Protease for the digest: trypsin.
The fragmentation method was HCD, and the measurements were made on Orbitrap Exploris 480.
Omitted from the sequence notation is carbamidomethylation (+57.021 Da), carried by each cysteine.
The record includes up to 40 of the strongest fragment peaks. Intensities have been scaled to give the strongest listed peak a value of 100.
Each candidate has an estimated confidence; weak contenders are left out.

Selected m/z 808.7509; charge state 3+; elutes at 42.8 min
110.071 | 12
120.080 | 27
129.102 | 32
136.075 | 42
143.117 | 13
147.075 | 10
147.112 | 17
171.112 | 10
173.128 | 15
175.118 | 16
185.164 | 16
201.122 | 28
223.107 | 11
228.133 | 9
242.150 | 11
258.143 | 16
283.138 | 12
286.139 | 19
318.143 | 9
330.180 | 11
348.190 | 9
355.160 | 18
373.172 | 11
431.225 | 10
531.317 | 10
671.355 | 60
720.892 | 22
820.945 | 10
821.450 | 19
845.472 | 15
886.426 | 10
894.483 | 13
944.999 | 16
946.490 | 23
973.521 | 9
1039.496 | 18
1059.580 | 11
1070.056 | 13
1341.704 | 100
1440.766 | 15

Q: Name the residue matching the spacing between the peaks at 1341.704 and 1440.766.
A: The residue mass of valine (V) is 99.068, which matches the gap of 99.062.

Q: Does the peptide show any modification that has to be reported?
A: Negative.

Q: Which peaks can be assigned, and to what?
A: imm(F) 120.08, y1-H2O+ 129.10, imm(Y) 136.08, int(GI-CO) 143.12, y1+ 147.11, int(GI) 171.11, int(IS-CO) 173.13, int(IS) 201.12, int(ALG) 242.15, a3+ 258.14, int(PNA) 283.14, b3+ 286.14, int(FSI-H2O) 330.18, int(FSI) 348.19, b4-H2O+ 355.16, b4+ 373.17, y4+ 531.32, y12++ 671.36, y13++ 720.89, y15++ 820.95, y15++ isotope 821.45, y16++ 894.48, y17++ 945.00, y8+ 946.49, y9+ 1059.58, y19++ 1070.06, y12+ 1341.70, y13+ 1440.77

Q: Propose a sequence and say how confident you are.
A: DGISYTFSIVPNALGKDDEVRK (confident, 99%)

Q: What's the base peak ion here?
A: The signal at m/z 1341.704 corresponds to y12+, namely the last 12 residues (PNALGKDDEVRK), charge 1+.

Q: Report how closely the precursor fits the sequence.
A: Calculation gives m/z 808.7517, hence an error of -1.0 ppm.

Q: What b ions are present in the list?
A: b3 and b4.